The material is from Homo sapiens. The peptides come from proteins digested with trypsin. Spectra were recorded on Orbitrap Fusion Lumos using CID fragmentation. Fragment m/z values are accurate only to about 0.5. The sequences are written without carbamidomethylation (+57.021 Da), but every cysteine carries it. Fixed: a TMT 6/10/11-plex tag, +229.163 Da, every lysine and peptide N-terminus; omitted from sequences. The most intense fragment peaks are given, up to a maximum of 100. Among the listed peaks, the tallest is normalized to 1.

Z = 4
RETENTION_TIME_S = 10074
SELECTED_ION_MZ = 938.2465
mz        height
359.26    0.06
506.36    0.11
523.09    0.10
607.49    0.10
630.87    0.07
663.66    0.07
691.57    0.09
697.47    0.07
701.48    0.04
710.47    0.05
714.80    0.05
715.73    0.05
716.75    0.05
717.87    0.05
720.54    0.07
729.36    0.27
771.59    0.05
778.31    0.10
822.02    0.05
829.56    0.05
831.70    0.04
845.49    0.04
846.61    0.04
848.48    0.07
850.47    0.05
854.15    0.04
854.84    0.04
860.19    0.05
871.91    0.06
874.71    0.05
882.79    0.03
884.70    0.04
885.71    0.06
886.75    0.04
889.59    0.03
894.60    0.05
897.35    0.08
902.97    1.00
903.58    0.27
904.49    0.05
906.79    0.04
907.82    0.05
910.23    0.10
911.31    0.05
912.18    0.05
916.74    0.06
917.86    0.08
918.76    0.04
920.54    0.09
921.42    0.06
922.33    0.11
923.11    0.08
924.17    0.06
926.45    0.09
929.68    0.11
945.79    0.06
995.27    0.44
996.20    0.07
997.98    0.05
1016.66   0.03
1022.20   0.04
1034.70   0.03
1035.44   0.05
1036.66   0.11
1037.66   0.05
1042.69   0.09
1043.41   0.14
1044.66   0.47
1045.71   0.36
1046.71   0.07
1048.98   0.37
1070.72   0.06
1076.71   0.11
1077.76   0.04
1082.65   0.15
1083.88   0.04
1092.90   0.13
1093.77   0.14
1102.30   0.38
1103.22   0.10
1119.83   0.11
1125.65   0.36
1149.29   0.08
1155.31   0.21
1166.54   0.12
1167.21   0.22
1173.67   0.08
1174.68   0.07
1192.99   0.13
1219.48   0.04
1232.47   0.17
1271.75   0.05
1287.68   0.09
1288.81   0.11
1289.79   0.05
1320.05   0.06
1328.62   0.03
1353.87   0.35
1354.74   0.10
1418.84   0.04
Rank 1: LSQTSNVDKEEEAVTIEMNEPVQLTFALR, secure
Elemental formula: C157[13C]8H271N39[15N]2O55S
Calculated mass: 3748.9599 Da
Intensity explained: 30%
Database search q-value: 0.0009
Protein match: Proliferating cell nuclear antigen (PCNA, P12004)
Protein's organism: Homo sapiens
Peak assignments:
359.26,y3
506.36,y4
523.09,y9++
607.49,y5
720.54,y6
729.36,b5-NH3
848.48,y7
910.23,b12++
995.27,b14++
1036.66,b15-H2O++
1044.66,y9
1102.30,b16++
1166.54,b17++
1173.67,y10
1174.68,y10 M+1
1232.47,b18++
1287.68,y11
1353.87,b20++
1418.84,y12